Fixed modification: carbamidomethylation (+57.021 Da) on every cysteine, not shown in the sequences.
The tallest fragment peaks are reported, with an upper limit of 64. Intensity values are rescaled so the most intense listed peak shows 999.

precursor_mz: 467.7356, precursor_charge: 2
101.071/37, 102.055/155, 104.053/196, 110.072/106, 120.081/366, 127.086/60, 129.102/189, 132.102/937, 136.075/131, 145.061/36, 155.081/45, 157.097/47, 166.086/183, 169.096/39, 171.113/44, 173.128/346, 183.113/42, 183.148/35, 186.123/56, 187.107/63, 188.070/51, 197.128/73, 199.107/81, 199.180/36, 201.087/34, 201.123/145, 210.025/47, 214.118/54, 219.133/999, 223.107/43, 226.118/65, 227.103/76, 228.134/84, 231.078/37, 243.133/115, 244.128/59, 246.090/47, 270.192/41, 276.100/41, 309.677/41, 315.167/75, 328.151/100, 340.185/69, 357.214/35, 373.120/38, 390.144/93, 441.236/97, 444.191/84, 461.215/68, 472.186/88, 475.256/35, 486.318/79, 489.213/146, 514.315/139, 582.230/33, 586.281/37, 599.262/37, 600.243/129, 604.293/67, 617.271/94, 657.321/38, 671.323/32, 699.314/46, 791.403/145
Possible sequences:
1) SGMNVAGVSL: near certain, 99%
Precursor error: -2.5 ppm
Source protein: L-lactate dehydrogenase A chain (LDHA, P00338)
Order not shown by the fragments: S1-G2, A6-G7
Fragment assignments: imm(M) (104.05), int(GV-CO) (129.10), y1 (132.10), b2 (145.06), int(GV) (157.10), int(VS-H2O) (169.10), int(VA) (171.11), int(NV-CO) (186.12), int(VS) (187.11), y2-H2O (201.12), int(NV) (214.12), y2 (219.13), int(GVS-H2O) (226.12), int(VAG) (228.13), int(GVS) (244.13), int(MN) (246.09), b3 (276.10), int(AGVS) (315.17), y4-H2O (357.21), b4-NH3 (373.12), b4 (390.14), a5 (461.22), b5-NH3 (472.19), b5 (489.21), b7-H2O (599.26), b7-NH3 (600.24), b7 (617.27), b8-NH3 (699.31)

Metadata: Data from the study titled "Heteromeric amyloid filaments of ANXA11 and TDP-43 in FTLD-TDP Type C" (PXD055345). The material is from Homo sapiens. Conditions of this sample: material: prefrontal cortex, sarkosyl-insoluble filament extract; clinical group: FTLD-TDP type C; extract: sarkosyl-insoluble, chymotrypsin digest; fraction: 2. The digestion used chymotrypsin. Instrument: Q Exactive Plus, HCD.